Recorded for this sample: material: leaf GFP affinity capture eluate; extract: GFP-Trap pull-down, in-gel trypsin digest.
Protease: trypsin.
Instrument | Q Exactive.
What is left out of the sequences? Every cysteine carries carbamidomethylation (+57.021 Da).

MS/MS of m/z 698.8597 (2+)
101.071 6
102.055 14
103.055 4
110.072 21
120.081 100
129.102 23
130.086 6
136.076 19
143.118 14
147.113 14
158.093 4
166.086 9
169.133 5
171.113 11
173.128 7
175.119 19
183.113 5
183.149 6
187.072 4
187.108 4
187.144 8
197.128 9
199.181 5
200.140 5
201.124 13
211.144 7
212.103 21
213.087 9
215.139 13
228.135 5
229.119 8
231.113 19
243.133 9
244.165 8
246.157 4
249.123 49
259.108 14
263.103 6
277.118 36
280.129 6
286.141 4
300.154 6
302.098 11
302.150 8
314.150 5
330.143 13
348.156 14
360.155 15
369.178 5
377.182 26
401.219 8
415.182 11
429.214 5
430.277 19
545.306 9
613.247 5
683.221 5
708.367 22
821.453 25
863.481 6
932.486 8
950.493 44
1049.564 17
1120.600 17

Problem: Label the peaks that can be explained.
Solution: y1 at 175.12 | y2 at 246.16 | y4 at 430.28 | y5 at 545.31 | y6 at 708.37 | y7 at 821.45 | y8 at 950.49 | y9 at 1049.56 | y10 at 1120.60 | b2 at 277.12 | b3 at 348.16 | y1-NH3 at 158.09 | y8-H2O at 932.49 | b2-H2O at 259.11 | b3-H2O at 330.14 | b4-H2O at 429.21 | a1 at 102.06 | a2 at 249.12 | internal-AV-CO at 143.12 | internal-AV at 171.11 | internal-DA at 187.07 | internal-VE-CO at 201.12 | internal-EL-CO at 215.14 | internal-VE at 229.12 | internal-EL at 243.13 | internal-AVE at 300.15 | immonium F at 120.08 | immonium Y at 136.08

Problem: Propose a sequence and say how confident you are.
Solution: EFAVELYDALAR - 99%

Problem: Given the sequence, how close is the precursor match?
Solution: Error +1.0 ppm vs. calculated m/z 698.8590.

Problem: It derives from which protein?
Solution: Respiratory burst oxidase homolog protein C (LOC104225555, A0A1U7WN43, Nicotiana sylvestris), residues 209 to 220 (other genes whose proteins hold it: 3).

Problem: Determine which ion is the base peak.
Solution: The ion at m/z 120.081 is immonium F, corresponding to the immonium ion of phenylalanine.

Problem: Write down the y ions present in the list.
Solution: y1, y2, y4, y5, y6, y7, y8, y9 and y10.